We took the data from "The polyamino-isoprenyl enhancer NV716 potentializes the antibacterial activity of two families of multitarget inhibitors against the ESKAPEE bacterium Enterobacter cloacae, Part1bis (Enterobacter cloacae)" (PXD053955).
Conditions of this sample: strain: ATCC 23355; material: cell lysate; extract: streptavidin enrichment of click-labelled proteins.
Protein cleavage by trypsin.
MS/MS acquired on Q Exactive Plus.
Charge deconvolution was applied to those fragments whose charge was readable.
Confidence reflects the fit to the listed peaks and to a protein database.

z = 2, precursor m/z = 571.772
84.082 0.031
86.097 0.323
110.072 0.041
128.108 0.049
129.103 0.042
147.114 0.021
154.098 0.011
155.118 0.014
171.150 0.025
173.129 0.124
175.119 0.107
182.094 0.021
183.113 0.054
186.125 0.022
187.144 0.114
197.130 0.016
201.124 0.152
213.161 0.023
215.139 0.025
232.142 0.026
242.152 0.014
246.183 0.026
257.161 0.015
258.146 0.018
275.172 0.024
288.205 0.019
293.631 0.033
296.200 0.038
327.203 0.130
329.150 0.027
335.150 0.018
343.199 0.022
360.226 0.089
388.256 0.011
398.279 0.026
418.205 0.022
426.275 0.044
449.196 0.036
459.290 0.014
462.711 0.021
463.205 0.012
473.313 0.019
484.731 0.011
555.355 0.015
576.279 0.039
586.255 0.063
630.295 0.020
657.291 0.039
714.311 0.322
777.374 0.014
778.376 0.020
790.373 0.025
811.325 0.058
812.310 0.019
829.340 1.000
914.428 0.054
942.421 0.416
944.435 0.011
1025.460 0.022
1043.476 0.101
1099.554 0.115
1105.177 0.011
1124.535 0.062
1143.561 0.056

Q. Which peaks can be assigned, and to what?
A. y1 at 175.119; y2 at 335.150; y3 at 449.196; y4 at 586.255; y5 at 657.291; y5^2+ at 329.150; y6 at 714.311; y7 at 829.340; y8 at 942.421; y9 at 1043.476; b2 at 201.124; y7-17 at 812.310; y8-17^2+ at 463.205; y9-18 at 1025.460; b2-18 at 183.113; b3-18 at 296.200; a2 at 173.129; internal TI-28 at 187.144; internal TI-18 at 197.130; internal TI at 215.139; imm L/I at 86.097; imm H at 110.072

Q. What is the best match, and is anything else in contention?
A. VTIN(+0.98)GAHNC(+57.02)R
Assignment confidence: high, 99%